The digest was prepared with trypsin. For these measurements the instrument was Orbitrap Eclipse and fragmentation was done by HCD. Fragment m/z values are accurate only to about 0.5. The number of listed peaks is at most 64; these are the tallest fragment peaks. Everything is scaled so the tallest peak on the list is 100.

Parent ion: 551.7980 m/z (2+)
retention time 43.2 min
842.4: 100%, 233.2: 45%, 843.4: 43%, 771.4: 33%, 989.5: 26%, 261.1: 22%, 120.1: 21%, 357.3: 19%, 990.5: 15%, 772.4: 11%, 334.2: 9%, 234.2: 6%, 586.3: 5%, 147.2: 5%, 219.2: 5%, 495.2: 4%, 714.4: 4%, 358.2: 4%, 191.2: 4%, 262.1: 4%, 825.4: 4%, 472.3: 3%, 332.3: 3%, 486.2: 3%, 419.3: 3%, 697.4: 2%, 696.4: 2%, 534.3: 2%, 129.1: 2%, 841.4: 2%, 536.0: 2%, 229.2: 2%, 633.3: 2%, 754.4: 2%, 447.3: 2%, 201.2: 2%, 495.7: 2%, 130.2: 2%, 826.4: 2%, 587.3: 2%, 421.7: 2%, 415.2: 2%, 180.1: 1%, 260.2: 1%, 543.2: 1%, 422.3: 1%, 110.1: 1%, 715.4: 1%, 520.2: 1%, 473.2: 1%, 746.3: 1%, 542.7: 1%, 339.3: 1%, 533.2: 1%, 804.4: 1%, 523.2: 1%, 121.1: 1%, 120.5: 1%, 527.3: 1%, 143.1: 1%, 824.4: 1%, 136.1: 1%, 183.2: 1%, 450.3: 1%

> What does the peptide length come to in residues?
The peptide has 10 residues.

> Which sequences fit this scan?
IFAGQNDPLK
Confidence: secure, 99%

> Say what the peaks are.
immonium F = 120.1; y(1)-H2O = 129.1; y(1) = 147.2; a(2) = 233.2; b(2) = 261.1; b(3) = 332.3; y(3) = 357.3; y(3)+i = 358.2; y(4) = 472.3; y(4)+i = 473.2; y(9)²⁺ = 495.2; y(5) = 586.3; y(5)+i = 587.3; y(6)-H2O = 696.4; y(6)-NH3 = 697.4; y(6) = 714.4; y(6)+i = 715.4; y(7) = 771.4; y(7)+i = 772.4; y(8) = 842.4; y(9) = 989.5; y(9)+i = 990.5